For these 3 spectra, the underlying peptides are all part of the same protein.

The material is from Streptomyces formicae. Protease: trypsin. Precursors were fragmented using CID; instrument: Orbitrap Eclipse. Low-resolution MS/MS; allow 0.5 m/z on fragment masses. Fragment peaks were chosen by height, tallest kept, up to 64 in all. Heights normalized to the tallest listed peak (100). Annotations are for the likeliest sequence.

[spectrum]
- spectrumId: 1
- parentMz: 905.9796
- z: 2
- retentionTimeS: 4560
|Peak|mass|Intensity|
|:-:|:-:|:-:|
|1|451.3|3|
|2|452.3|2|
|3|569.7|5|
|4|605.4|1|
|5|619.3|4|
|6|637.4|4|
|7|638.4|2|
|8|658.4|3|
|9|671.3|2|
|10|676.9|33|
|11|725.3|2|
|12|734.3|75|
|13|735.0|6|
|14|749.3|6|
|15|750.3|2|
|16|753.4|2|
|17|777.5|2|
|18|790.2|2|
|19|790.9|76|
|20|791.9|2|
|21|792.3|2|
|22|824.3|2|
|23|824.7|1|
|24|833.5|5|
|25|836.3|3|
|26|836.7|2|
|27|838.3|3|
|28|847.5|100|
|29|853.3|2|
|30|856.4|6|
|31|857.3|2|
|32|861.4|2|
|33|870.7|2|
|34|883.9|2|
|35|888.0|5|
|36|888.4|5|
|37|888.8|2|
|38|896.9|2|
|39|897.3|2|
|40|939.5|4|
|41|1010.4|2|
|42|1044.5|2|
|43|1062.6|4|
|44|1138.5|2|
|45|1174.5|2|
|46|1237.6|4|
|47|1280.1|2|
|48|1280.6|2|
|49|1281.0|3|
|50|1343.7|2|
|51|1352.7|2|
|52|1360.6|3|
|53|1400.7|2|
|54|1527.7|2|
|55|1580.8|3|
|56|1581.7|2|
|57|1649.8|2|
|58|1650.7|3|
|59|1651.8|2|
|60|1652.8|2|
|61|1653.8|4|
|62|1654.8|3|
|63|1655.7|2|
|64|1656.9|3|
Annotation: 676.9 -> b(9)(2+), 734.3 -> b(10)(2+), 753.4 -> b(3), 790.9 -> b(11)(2+), 847.5 -> b(12)(2+), 896.9 -> p-18(2+), 939.5 -> b(5), 1010.4 -> b(6), 1237.6 -> b(8), 1352.7 -> b(9), 1580.8 -> b(11), 1581.7 -> b(11) 13C
Possible peptides: {"(tmtpro)-YREGEAQVDDLLV": 0.99}

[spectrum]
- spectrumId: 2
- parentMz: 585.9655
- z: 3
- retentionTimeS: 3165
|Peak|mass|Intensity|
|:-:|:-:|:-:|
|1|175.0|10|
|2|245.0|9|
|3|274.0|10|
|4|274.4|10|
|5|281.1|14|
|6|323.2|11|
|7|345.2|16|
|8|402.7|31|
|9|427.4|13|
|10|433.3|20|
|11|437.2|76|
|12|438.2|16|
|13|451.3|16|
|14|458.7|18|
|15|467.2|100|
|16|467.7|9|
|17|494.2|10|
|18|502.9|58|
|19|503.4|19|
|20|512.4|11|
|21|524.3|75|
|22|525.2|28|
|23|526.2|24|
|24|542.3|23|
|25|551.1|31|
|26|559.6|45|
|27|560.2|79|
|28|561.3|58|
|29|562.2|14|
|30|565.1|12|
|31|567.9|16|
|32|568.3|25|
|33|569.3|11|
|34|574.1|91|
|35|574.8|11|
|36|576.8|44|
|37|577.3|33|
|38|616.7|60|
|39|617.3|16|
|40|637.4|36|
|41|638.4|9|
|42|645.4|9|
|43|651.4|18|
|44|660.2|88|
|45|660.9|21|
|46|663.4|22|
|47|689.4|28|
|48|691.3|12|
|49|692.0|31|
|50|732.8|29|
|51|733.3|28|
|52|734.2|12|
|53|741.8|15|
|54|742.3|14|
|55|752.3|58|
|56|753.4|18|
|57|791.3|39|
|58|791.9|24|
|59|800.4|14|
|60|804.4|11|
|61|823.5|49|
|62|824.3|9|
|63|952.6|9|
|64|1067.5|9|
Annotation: 175.0 -> y(1), 433.3 -> b(2), 437.2 -> y(3), 438.2 -> y(3) 13C, 467.2 -> b(6)(2+), 502.9 -> b(7)(2+), 524.3 -> y(4), 525.2 -> y(4) 13C, 560.2 -> b(8)(2+), 616.7 -> b(9)(2+), 637.4 -> y(5), 638.4 -> y(5) 13C, 651.4 -> b(10)-18(2+), 660.2 -> b(10)(2+), 689.4 -> b(4), 732.8 -> b(11)-18(2+), 741.8 -> b(11)(2+), 752.3 -> y(6), 753.4 -> y(6) 13C, 791.3 -> b(12)(2+), 804.4 -> b(5), 823.5 -> y(7), 824.3 -> y(7) 13C, 952.6 -> y(8), 1067.5 -> y(9)
Possible peptides: {"(tmtpro)-GAQQDEADLSYVR": 0.99}

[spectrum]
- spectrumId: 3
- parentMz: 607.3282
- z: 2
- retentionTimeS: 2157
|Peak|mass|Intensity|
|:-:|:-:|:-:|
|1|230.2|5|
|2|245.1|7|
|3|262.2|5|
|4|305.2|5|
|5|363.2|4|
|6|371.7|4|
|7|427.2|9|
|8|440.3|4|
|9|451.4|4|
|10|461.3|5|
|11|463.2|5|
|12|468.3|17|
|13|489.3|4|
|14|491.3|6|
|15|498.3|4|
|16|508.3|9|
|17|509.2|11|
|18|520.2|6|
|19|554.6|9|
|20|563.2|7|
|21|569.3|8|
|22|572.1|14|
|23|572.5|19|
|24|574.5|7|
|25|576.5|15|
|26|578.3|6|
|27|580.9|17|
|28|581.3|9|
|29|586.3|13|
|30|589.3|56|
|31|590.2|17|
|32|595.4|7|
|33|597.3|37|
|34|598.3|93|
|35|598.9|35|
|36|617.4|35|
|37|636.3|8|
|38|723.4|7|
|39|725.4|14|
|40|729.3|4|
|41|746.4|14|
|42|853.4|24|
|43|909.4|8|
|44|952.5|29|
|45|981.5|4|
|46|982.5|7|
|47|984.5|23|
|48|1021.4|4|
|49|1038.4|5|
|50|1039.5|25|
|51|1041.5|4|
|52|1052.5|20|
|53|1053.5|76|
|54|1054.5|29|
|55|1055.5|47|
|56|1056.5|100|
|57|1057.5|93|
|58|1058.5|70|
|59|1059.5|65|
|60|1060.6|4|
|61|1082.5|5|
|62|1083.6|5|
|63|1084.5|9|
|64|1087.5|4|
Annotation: 262.2 -> y(2), 440.3 -> a(1), 468.3 -> b(1), 489.3 -> y(4), 569.3 -> a(2), 597.3 -> b(2), 598.3 -> p-18(2+), 617.4 -> y(5), 725.4 -> b(3), 729.3 -> y(6)-17, 746.4 -> y(6), 853.4 -> b(4), 952.5 -> b(5), 1039.5 -> b(6)
Possible peptides: {"(tmtpro)-YEQQVSR": 0.99}

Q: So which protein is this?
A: AmfC protein (KY5_3781c, A0A291QAR6).

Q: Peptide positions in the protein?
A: GAQQDEADLSYVR (55-67), YEQQVSR (162-168), YREGEAQVDDLLV (188-200).

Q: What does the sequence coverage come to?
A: 33 out of 200 residues (16%).